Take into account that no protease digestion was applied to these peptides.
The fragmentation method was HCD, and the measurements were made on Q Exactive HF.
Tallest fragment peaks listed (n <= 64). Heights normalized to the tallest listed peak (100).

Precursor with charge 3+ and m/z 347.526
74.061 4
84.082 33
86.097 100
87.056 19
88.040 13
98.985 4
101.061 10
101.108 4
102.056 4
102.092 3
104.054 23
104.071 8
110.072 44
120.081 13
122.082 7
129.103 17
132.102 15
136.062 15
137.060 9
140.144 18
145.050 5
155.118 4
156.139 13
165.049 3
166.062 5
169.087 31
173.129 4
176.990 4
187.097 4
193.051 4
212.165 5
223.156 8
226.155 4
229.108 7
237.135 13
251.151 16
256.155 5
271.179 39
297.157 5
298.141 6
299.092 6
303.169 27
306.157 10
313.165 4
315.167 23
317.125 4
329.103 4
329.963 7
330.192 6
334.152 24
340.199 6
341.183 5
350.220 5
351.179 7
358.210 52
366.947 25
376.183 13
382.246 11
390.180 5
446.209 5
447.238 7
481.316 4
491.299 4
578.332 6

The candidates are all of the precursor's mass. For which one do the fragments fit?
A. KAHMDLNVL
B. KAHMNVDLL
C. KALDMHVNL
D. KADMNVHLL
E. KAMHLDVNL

D: KADMNVHLL.

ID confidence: firm
Assignments:
84.082 → imm. K-NH3
86.097 → imm. L/I
87.056 → imm. N
88.040 → imm. D
101.108 → a1
104.054 → imm. M
110.072 → imm. H
132.102 → y1
297.157 → b3-H2O
298.141 → b3-NH3
315.167 → b3
350.220 → int(VHL)
351.179 → int(NVH)
382.246 → y3
390.180 → b7-NH3++
446.209 → b4
481.316 → y4
578.332 → y5-NH3